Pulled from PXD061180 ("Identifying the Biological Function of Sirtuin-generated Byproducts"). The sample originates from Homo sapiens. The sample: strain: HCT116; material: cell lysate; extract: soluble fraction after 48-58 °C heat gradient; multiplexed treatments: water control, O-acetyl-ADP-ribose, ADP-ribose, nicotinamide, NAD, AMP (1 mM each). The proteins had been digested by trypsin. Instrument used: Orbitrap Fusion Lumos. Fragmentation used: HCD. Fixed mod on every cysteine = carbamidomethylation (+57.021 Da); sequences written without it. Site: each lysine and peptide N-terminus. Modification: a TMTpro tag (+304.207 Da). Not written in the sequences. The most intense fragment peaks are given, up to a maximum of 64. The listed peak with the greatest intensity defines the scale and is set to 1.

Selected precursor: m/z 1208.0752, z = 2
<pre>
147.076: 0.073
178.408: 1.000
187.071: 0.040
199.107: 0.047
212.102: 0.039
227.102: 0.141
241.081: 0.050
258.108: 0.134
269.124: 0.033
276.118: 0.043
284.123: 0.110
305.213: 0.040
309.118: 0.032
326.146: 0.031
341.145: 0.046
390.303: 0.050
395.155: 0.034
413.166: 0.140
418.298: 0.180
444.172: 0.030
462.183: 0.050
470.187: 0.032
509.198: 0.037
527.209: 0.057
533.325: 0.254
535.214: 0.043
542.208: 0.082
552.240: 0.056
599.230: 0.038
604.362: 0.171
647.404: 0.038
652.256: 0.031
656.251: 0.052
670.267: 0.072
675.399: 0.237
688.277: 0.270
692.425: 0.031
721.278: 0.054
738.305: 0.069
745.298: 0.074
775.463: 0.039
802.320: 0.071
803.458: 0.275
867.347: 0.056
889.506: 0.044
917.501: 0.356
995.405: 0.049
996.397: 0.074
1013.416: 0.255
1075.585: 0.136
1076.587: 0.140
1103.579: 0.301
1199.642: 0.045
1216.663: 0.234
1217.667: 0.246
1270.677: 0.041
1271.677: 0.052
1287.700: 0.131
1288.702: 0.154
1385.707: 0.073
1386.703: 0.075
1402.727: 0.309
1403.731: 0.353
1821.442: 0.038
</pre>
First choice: IDAAQNWLADPNGGPEGEEQ 99%
PTMs: only the fixed ones
Formula: C97[13C]7H156N26[15N]2O38
Monoisotopic mass: 2414.1311 Da
Share of listed intensity explained: 78%
Backbone bonds with an ion: 16 of 19
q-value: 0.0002
Protein match: Vinculin (VCL, P18206)
Protein's organism: Homo sapiens
Specificity: one end was not made by the enzyme
What each peak is: b6 at 917.50, b10 iso1 at 1403.73, b10 at 1402.73, b7 at 1103.58, b5 at 803.46, y6 at 688.28, y10 at 1013.42, b2 at 533.33, b8 iso1 at 1217.67, b4 at 675.40, b8 at 1216.66, b1 at 418.30, b3 at 604.36, b9 iso1 at 1288.70, internal-PE at 227.10, internal-PEGE at 413.17, a7 iso1 at 1076.59, a7 at 1075.59, y2-18 at 258.11, b9 at 1287.70, internal-ADP at 284.12, internal-PEGEE at 542.21, b10-17 iso1 at 1386.70, y7 at 745.30, y10-17 at 996.40, b10-17 at 1385.71, y1 at 147.08, y6-18 at 670.27, y8 at 802.32, internal-PNGGPE at 552.24, b9-17 iso1 at 1271.68, y4 at 462.18, a1 at 390.30, y10-18 at 995.41, internal-PE-28 at 199.11, internal-GGPE at 341.15, b8-17 at 1199.64, a6 at 889.51, y2 at 276.12, b9-17 at 1270.68, internal-DA at 187.07, cleaved tag at 305.21, internal-PN at 212.10, a5 at 775.46, a4 at 647.40, internal-PNG at 269.12, internal-PNGG at 326.15, y4-18 at 444.17